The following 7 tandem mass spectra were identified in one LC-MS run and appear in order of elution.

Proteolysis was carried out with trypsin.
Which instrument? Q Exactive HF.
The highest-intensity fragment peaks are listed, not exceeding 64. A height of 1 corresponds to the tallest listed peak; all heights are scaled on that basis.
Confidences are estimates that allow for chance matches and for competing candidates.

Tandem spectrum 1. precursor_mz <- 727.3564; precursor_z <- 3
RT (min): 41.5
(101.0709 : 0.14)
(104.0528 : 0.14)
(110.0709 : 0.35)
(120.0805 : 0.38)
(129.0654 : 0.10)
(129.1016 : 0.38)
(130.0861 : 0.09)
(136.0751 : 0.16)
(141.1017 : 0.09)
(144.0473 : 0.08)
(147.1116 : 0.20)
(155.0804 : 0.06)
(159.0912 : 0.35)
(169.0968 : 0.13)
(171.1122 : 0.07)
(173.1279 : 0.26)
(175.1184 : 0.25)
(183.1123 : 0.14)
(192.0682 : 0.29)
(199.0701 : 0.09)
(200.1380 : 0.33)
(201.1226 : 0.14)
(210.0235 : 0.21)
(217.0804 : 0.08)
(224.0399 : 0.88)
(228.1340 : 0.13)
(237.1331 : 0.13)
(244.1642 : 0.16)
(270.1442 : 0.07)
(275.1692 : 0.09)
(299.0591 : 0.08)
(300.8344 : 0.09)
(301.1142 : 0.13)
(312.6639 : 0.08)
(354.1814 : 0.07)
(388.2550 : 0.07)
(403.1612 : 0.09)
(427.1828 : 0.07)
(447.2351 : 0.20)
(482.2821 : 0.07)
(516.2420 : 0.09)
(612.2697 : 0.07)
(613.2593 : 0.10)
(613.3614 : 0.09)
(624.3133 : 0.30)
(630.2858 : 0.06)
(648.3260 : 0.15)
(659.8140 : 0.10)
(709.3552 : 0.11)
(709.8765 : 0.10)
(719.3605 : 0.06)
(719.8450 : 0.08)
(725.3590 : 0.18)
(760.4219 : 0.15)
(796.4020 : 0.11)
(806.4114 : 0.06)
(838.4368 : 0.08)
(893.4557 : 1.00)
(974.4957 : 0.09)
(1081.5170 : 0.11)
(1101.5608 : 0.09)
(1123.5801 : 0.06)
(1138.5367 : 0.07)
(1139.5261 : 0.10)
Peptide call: QVSDWLLEQGMPATPHSQR [90%]
Calculated mass: 2179.0480 Da
Matched intensity: 38%
Backbone bonds with an ion: 7 of 18
Precursor neutral mass: 2179.047 Da
Order not fixed by the main ion series: Q1-V2, S3-Q9, G10-M11, P15-Q18
Identified fragments:
893.4557  y8
110.0709  immonium H
159.0912  immonium W
200.1380  a2
624.3133  y5
175.1184  y1
447.2351  y8++
725.3590  y6
104.0528  immonium M
101.0709  a1
228.1340  b2
1081.5170  y10
796.4020  y7
1139.5261  b10-NH3
312.6639  y5++
354.1814  y6-H2O++
270.1442  int(PAT)
1138.5367  b10-H2O

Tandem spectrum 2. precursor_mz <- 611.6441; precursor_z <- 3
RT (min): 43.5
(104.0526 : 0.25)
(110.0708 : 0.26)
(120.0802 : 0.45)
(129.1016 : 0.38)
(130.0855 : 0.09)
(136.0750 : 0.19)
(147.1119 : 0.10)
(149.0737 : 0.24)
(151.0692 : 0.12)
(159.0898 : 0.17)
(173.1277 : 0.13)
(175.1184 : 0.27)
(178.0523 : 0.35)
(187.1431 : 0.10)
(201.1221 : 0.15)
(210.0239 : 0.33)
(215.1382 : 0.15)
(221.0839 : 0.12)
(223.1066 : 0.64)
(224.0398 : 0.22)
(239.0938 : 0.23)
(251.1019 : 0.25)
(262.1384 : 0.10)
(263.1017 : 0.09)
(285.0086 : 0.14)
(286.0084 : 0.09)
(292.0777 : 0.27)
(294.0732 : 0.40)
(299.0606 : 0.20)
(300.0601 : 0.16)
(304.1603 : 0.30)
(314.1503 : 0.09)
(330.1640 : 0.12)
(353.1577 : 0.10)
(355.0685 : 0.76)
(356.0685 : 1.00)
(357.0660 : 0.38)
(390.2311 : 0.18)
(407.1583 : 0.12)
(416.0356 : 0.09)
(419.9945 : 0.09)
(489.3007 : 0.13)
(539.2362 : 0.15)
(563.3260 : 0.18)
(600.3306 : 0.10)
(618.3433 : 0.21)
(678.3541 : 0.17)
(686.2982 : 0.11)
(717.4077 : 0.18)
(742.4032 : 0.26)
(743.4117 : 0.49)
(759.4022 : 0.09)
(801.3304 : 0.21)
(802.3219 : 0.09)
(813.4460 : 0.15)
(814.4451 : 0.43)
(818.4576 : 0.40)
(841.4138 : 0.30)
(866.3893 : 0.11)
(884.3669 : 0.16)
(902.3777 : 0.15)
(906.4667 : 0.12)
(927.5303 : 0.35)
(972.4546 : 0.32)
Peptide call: HNTWFDTLTVEVKDK [99%]
Calculated mass: 1831.9105 Da
Matched intensity: 26%
Backbone bonds with an ion: 12 of 14
Precursor neutral mass: 1831.910 Da
Order not fixed by the main ion series: H1-T3
Identified fragments:
120.0802  immonium F
818.4576  y7
129.1016  y1-H2O
110.0708  immonium H
618.3433  y5
801.3304  b6
717.4077  y6
390.2311  y3
159.0898  immonium W
884.3669  b7-H2O
539.2362  b4
902.3777  b7
489.3007  y4
330.1640  int(DTL)
686.2982  b5
600.3306  y5-H2O
353.1577  b3
262.1384  y2
147.1119  y1
130.0855  y1-NH3
Apparently also in the isolation window: SYMYDFIQR/2 at m/z 611.78, with y1 175.1184, b2 251.1019, y4 563.3260, y5 678.3541, y6 841.4138, y7 972.4546

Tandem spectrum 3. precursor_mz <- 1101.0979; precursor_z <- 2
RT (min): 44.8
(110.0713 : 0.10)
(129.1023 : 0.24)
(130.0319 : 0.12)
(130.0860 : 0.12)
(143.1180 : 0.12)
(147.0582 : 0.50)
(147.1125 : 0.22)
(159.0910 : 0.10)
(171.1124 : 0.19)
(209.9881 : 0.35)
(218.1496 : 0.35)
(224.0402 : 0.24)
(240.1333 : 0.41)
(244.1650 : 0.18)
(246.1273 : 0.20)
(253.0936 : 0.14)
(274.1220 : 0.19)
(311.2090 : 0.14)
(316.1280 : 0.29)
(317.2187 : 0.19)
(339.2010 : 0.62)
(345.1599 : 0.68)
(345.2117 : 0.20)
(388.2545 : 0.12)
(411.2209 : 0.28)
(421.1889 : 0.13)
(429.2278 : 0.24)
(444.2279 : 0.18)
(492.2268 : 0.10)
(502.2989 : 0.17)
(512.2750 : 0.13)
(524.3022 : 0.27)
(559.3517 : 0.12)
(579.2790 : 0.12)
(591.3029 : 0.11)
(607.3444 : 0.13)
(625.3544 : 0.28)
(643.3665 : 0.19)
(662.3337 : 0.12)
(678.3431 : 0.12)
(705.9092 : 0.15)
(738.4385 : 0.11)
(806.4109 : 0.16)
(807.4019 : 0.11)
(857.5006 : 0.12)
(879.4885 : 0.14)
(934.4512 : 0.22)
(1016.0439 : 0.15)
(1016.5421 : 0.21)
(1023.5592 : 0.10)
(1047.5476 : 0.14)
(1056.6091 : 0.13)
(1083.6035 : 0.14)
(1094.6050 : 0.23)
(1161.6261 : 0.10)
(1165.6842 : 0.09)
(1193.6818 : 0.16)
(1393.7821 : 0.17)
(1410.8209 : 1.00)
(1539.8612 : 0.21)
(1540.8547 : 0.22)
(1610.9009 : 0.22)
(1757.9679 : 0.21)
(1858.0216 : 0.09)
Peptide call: AVC[+71.0371]VFAEPQFRPAVINAVAK [90%]
Precursor neutral mass: 2200.181 Da
Identified fragments:
1410.8209  y13
345.1599  b3
218.1496  y2
129.1023  y1-H2O
1540.8547  y14 13C
147.1125  y1
1610.9009  y15
1016.5421  y18++ 13C
1757.9679  y16
1539.8612  y14
317.2187  y3
171.1124  b2
444.2279  b4
502.2989  y5
1393.7821  y13-NH3
1016.0439  y18++
705.9092  y13++
879.4885  y16++
421.1889  int(C[+71.0371]VF)
130.0860  y1-NH3
662.3337  b6
143.1180  a2
388.2545  y4
492.2268  int(C[+71.0371]VFA)

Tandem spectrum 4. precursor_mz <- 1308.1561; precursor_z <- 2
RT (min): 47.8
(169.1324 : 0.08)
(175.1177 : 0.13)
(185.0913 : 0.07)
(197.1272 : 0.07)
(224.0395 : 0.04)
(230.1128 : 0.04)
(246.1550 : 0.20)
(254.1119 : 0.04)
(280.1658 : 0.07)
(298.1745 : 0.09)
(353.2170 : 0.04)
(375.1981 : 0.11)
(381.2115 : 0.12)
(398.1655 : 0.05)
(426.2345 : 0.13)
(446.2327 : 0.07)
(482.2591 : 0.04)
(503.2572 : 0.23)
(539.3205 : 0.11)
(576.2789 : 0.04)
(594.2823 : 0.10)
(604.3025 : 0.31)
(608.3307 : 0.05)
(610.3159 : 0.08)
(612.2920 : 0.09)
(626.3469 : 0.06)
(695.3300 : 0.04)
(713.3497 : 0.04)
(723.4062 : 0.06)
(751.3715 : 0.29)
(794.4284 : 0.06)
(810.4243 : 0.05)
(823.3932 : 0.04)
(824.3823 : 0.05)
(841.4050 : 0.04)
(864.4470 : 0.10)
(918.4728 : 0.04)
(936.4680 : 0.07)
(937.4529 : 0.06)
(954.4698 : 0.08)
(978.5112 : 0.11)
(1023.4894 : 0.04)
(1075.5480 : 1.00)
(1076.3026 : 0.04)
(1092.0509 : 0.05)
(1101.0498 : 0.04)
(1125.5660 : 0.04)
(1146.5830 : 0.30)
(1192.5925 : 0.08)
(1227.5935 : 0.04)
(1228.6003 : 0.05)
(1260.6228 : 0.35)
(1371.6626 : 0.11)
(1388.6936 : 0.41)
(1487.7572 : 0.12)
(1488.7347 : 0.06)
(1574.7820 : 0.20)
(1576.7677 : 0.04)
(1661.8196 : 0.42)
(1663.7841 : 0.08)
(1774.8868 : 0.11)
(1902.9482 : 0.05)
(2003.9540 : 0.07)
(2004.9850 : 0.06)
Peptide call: GSSPSPVTQLSSVQNAPNLFTGAEAR [99%]
Calculated mass: 2614.2987 Da
Matched intensity: 86%
Backbone bonds with an ion: 20 of 25
Precursor neutral mass: 2614.298 Da
Order not fixed by the main ion series: G1-S3, P4-V7
Identified fragments:
1075.5480  y10
1661.8196  y16
1388.6936  y13
1260.6228  y12
604.3025  y6
1146.5830  y11
751.3715  y7
503.2572  y5
246.1550  y2
1574.7820  y15
175.1177  y1
426.2345  int(PVTQ)
1487.7572  y14
381.2115  int(PSPV)
539.3205  int(PVTQL)
1774.8868  y17
978.5112  y9
1371.6626  y13-NH3
375.1981  y3
864.4470  y8
594.2823  b7-H2O
298.1745  int(PVT)
612.2920  b7
1192.5925  y23++
169.1324  int(PV-CO)
610.3159  int(PSPVTQ)
280.1658  int(PVT-H2O)
446.2327  y4
936.4680  b10-H2O
197.1272  int(PV)
185.0913  int(SP)
937.4529  b10-NH3
626.3469  int(PVTQLS)
1092.0509  y21-NH3++
398.1655  b5-H2O
824.3823  b9-NH3
1902.9482  y18
841.4050  b9
695.3300  b8-H2O
1227.5935  y24-NH3++
230.1128  int(TQ)
713.3497  b8
482.2591  int(PSPVT)
823.3932  b9-H2O

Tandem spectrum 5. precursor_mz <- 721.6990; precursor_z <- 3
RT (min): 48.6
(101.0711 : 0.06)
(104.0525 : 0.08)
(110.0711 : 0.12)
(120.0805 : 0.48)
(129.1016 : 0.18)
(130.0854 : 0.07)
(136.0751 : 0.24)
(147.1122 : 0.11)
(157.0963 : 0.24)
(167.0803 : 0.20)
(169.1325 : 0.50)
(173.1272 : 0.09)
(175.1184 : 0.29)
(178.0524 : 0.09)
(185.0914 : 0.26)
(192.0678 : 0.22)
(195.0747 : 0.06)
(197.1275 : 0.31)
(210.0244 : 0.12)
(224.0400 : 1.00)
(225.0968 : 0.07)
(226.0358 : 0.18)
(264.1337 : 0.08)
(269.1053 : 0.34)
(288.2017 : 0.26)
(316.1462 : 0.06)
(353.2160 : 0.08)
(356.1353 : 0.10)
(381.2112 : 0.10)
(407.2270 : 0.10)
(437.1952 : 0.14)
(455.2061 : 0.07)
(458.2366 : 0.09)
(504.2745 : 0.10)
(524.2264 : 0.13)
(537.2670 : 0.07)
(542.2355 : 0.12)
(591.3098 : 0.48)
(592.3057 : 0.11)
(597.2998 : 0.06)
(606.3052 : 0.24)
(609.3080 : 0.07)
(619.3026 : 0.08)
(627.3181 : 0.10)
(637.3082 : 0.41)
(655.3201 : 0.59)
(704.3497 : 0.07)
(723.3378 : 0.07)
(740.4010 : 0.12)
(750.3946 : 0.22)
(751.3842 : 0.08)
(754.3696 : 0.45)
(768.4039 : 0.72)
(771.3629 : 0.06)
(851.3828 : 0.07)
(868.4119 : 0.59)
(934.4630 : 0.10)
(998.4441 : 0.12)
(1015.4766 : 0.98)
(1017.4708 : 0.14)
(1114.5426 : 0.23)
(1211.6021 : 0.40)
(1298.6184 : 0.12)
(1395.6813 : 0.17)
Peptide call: MHSVSLIPSPVFNYSSELR [99%]
Calculated mass: 2162.0830 Da
Matched intensity: 74%
Backbone bonds with an ion: 16 of 18
Precursor neutral mass: 2162.075 Da
Order not fixed by the main ion series: M1-H2, S16-E17
Identified fragments:
1015.4766  y8
768.4039  b7
655.3201  b6
868.4119  y7
169.1325  int(PV-CO)
591.3098  y5
120.0805  immonium F
754.3696  y6
637.3082  b6-H2O
1211.6021  y10
269.1053  b2
197.1275  int(PV)
175.1184  y1
288.2017  y2
185.0914  int(PS)
157.0963  int(PS-CO)
606.3052  y10++
136.0751  immonium Y
1114.5426  y9
750.3946  b7-H2O
167.0803  int(PS-H2O)
1395.6813  y12
437.1952  b4-H2O
524.2264  b5-H2O
110.0711  immonium H
998.4441  y8-NH3
542.2355  b5
1298.6184  y11
381.2112  int(PSPV)
504.2745  y4
356.1353  b3
458.2366  int(PVFN)
104.0525  immonium M
225.0968  int(HS)
455.2061  b4
851.3828  y7-NH3
597.2998  y10-H2O++

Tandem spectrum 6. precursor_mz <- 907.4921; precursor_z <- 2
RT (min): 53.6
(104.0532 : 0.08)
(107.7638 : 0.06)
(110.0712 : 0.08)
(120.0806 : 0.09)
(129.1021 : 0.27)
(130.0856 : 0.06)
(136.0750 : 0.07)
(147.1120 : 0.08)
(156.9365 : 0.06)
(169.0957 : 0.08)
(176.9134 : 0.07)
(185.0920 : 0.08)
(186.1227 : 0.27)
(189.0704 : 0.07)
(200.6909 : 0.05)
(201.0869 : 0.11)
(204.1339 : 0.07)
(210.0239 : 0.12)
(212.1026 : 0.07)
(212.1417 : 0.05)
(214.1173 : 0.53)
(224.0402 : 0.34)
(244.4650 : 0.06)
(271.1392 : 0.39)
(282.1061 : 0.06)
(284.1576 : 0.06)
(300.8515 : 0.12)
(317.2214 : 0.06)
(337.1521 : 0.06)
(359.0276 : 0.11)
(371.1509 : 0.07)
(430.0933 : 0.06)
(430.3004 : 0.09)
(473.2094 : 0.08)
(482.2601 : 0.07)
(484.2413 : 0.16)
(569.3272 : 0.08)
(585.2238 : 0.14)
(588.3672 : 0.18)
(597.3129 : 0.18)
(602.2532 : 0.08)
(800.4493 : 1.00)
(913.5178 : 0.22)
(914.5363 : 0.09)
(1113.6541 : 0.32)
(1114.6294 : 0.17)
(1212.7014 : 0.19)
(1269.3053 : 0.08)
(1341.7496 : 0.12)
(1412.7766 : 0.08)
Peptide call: NVGMAEVSLIPDSALLGK [99%]
Calculated mass: 1812.9655 Da
Matched intensity: 63%
Backbone bonds with an ion: 13 of 17
Precursor neutral mass: 1812.970 Da
Order not fixed by the main ion series: N1-V2, S8-L9, P11-D12, S13-A14
Identified fragments:
800.4493  y8
214.1173  b2
271.1392  b3
1113.6541  y11
129.1021  y1-H2O
186.1227  a2
913.5178  y9
1212.7014  y12
588.3672  y6
585.2238  b6-NH3
1341.7496  y13
201.0869  int(AE)
430.3004  y4
602.2532  b6
473.2094  b5
1412.7766  y14
147.1120  y1
104.0532  immonium M
371.1509  int(PDSA)
204.1339  y2
130.0856  y1-NH3
317.2214  y3

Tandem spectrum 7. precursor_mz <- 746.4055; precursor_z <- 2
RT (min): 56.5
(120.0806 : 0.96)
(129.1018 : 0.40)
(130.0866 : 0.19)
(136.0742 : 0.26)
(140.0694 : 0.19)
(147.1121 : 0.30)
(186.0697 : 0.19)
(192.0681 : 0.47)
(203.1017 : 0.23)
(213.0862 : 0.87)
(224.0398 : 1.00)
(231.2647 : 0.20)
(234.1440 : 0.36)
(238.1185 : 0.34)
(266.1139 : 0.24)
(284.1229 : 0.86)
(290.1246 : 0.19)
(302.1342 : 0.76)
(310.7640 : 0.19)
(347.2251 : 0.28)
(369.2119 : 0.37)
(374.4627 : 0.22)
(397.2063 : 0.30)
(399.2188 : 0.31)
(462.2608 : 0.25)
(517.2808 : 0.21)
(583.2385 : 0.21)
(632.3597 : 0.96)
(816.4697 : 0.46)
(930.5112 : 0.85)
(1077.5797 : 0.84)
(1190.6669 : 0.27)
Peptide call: ETALFNALGLDLSK [99%]
Calculated mass: 1490.7981 Da
Matched intensity: 69%
Backbone bonds with an ion: 9 of 13
Precursor neutral mass: 1490.796 Da
Order not fixed by the main ion series: E1-A3, A7-L8, G9-L10
Identified fragments:
120.0806  immonium F
632.3597  y6
213.0862  b2-H2O
284.1229  b3-H2O
930.5112  y9
1077.5797  y10
302.1342  b3
816.4697  y8
129.1018  y1-H2O
234.1440  y2
399.2188  int(LGLD)
147.1121  y1
397.2063  b4-H2O
347.2251  y3
1190.6669  y11
462.2608  y4
203.1017  a2
130.0866  y1-NH3